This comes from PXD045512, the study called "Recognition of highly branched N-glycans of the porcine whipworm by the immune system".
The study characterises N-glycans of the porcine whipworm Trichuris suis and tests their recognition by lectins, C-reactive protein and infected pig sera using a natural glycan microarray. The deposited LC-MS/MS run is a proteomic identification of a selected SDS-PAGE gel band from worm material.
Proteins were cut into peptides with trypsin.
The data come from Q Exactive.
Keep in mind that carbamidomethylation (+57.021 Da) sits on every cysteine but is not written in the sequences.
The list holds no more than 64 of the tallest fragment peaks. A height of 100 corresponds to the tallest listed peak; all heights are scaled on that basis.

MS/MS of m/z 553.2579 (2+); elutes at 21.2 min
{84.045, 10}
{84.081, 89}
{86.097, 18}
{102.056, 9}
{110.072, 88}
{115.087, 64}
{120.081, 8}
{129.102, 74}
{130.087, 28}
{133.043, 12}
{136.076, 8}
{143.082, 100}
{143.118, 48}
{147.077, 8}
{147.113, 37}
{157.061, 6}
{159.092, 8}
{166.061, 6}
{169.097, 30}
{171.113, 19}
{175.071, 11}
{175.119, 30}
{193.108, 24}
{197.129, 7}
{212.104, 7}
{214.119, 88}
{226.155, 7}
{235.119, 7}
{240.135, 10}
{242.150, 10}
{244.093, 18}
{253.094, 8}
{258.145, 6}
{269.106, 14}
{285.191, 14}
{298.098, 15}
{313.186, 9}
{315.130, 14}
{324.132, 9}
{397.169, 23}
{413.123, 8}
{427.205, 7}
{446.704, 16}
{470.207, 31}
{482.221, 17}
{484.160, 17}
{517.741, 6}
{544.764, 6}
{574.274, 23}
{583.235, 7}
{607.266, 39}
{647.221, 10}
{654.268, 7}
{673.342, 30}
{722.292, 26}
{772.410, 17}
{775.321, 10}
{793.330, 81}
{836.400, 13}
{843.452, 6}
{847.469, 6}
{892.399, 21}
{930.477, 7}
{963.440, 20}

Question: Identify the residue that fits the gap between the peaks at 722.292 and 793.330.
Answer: Observed difference: 71.038. Matching residue: alanine (A). Residue mass: 71.037.

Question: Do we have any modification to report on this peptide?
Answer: Nope.

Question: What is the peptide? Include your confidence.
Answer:
1. AAAVADHCYK, 0.99

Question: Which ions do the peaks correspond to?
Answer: y1 at 147.113, y3 at 470.207, y4 at 607.266, y5 at 722.292, y6 at 793.330, y6^2 at 397.169, y7 at 892.399, y7^2 at 446.704, y8 at 963.440, y8^2 at 482.221, y9^2 at 517.741, b2 at 143.082, b3 at 214.119, b4 at 313.186, y1-H2O at 129.102, y1-NH3 at 130.087, y6-H2O at 775.321, a2 at 115.087, a4 at 285.191, internal AV-CO at 143.118, internal AV at 171.113, internal AAV at 242.150, internal DH at 253.094, internal HC at 298.098, internal ADH at 324.132, internal DHC at 413.123, internal ADHC at 484.160, Imm-K-NH3 at 84.081, Imm-H at 110.072, Imm-C(cam) at 133.043, Imm-Y at 136.076